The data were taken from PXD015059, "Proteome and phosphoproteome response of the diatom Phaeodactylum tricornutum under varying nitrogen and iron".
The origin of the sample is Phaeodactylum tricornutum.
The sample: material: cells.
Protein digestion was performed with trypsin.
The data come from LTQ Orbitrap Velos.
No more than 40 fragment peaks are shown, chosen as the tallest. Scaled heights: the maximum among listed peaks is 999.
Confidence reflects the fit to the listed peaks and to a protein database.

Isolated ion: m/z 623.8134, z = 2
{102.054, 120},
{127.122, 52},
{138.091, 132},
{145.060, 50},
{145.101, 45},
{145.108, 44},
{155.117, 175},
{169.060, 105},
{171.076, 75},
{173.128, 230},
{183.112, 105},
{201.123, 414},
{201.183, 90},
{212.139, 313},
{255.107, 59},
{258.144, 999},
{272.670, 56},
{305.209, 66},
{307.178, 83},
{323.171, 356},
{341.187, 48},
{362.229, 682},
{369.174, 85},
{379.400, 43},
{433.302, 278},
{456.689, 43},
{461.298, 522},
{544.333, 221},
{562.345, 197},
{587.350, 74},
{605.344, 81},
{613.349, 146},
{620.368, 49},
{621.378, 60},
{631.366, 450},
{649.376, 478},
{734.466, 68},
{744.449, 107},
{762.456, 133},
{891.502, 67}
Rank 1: [iTRAQ8plex]-GVTSLEGS[Phospho]I
Probability correct: 0.99
Precursor mass error: -3.1 ppm; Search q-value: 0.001; Species: Phaeodactylum tricornutum
What each peak is:
- Imm-E, 102.05
- y2-H3PO4+, 201.12
- y3-H3PO4+, 258.14
- whole tag, 305.21
- b1+, 362.23
- a2+, 433.30
- b2+, 461.30
- b3-H2O+, 544.33
- b3+, 562.35
- a4+, 621.38
- b4-H2O+, 631.37
- b4+, 649.38
- a5+, 734.47
- b5-H2O+, 744.45
- b5+, 762.46
- b6+, 891.50